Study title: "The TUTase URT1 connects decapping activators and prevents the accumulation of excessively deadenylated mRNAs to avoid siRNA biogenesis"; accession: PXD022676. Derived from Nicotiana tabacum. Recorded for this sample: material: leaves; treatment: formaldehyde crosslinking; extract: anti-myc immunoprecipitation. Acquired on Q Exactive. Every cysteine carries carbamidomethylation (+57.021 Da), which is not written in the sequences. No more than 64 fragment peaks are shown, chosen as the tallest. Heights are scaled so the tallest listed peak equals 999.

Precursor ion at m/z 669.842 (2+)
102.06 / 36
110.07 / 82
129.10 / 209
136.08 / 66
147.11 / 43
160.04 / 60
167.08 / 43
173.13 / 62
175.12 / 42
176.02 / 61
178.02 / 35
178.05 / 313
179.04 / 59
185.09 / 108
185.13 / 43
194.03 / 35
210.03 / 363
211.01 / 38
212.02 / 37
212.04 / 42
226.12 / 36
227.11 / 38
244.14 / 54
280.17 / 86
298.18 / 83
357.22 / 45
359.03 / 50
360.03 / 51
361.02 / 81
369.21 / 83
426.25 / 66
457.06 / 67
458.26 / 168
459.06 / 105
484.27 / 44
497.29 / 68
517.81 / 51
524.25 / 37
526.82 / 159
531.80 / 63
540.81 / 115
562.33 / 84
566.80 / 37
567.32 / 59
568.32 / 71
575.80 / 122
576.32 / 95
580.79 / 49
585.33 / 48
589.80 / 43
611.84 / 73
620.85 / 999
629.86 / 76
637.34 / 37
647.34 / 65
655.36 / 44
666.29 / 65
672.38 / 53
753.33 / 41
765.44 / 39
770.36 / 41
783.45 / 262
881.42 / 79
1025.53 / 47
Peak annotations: {"prec-H3PO4 2+": 620.85, "b8-H3PO4": 783.45, "y5": 458.26, "b11-H3PO4 2+": 540.81, "internal-PS": 185.09, "b12-H3PO4 2+": 576.32, "internal-PSI-H2O": 280.17, "internal-PSIA": 369.21, "internal-PSI": 298.18, "b8": 881.42, "b6-H3PO4": 568.32, "b5-H3PO4": 497.29, "b4-H3PO4": 426.25, "b6": 666.29, "b2": 244.14, "b11-H2O 2+": 580.79, "b3": 357.22, "b10-H3PO4 2+": 484.27, "b7-H3PO4": 655.36, "internal-PS-H2O": 167.08, "internal-IA": 185.13, "b11 2+": 589.80, "b7": 753.33, "b2-NH3": 227.11, "b10-H2O 2+": 524.25}
Best candidate: SRLS(ph)AASKPSIAA [98%]
Modified residues: phosphorylation on S4
Formula: C53H96N17O21P
Protein match: Small ribosomal subunit protein eS6 (RPS6, P29345)
Position in protein: 187-199
Protein's organism: Nicotiana tabacum